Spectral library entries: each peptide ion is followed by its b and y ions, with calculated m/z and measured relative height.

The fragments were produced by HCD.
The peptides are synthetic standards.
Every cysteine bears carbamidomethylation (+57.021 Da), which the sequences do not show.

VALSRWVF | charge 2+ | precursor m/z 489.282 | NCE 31
166.086 ... 210 (y1)
171.113 ... 230 (b2)
265.155 ... 20 (y2)
284.197 ... 20 (b3)
527.330 ... 90 (b5)
607.335 ... 20 (y4)
694.367 ... 350 (y5)
713.409 ... 130 (b6)
807.451 ... 999 (y6)
812.478 ... 110 (b7)
878.488 ... 20 (y7)

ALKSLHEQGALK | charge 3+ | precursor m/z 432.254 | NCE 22
147.113 ... 150 (y1)
185.128 ... 180 (b2)
260.197 ... 30 (y2)
323.182 ... 20 (y6(2+))
325.703 ... 170 (b6(2+))
388.255 ... 50 (y4)
390.224 ... 100 (b7(2+))
391.711 ... 100 (y7(2+))
448.253 ... 30 (y8(2+))
454.253 ... 40 (b8(2+))
482.764 ... 60 (b9(2+))
491.769 ... 290 (y9(2+))
516.314 ... 50 (y5)
518.283 ... 160 (b10(2+))
555.817 ... 999 (y10(2+))
574.825 ... 100 (b11(2+))
612.359 ... 100 (y11(2+))
645.357 ... 100 (y6)
650.398 ... 20 (b6)
782.416 ... 10 (y7)
964.521 ... 20 (b9)
982.532 ... 20 (y9)
1035.558 ... 20 (b10)

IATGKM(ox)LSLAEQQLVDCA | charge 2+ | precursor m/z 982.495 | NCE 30
185.128 ... 210 (b2)
250.086 ... 999 (y2)
286.176 ... 80 (b3)
343.198 ... 20 (b4)
365.113 ... 589 (y3)
464.181 ... 200 (y4)
466.268 ... 40 (b9(2+))
471.293 ... 100 (b5)
501.786 ... 80 (b10(2+))
566.308 ... 170 (b11(2+))
577.265 ... 170 (y5)
618.328 ... 200 (b6)
630.337 ... 300 (b12(2+))
694.366 ... 619 (b13(2+))
705.324 ... 120 (y6)
731.412 ... 290 (b7)
750.908 ... 240 (b14(2+))
800.442 ... 110 (b15(2+))
818.444 ... 260 (b8)
833.382 ... 50 (y7)
857.956 ... 20 (b16(2+))
931.528 ... 280 (b9)
962.425 ... 20 (y8)
1002.565 ... 260 (b10)
1033.462 ... 20 (y9)
1131.608 ... 250 (b11)
1259.666 ... 160 (b12)
1387.725 ... 120 (b13)
1500.809 ... 70 (b14)
1599.877 ... 40 (b15)
1714.904 ... 30 (b16)